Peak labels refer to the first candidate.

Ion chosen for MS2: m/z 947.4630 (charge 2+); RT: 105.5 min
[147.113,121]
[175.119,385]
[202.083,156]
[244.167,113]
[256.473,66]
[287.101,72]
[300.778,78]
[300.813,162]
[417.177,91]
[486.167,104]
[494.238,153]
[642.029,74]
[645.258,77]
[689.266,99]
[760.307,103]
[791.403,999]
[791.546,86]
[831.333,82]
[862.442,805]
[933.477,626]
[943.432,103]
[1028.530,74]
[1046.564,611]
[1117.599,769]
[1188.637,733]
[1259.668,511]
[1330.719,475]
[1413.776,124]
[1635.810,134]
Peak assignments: y7 = 791.403, y8 = 862.442, y11 = 1117.599, y12 = 1188.637, y9 = 933.477, y10 = 1046.564, y13 = 1259.668, y14 = 1330.719, y1 = 175.119, b2 = 202.083, y4 = 494.238, b10-18 = 943.432, b7-17 = 689.266, b4 = 417.177, b9-17 = 831.333
Rank 1: NSNTM[Oxidation]AAAALAAPSLGFDR
Estimated confidence: 99%
Modified residues: oxidation on M5
Calculated monoisotopic mass: 1892.9051 Da
Precursor error: +3.4 ppm
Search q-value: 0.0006
Measured neutral mass: 1892.911 Da

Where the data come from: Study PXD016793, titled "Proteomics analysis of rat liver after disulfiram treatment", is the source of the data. The sample under study is from Rattus norvegicus. Experimental condition: strain: Sprague-Dawley; material: liver; treatment: none (standard diet alone); dose: 0 mg/kg body weight; medium: standard diet; time: 12 weeks. Digestion protease: trypsin. Data were collected with HCD fragmentation on Q Exactive.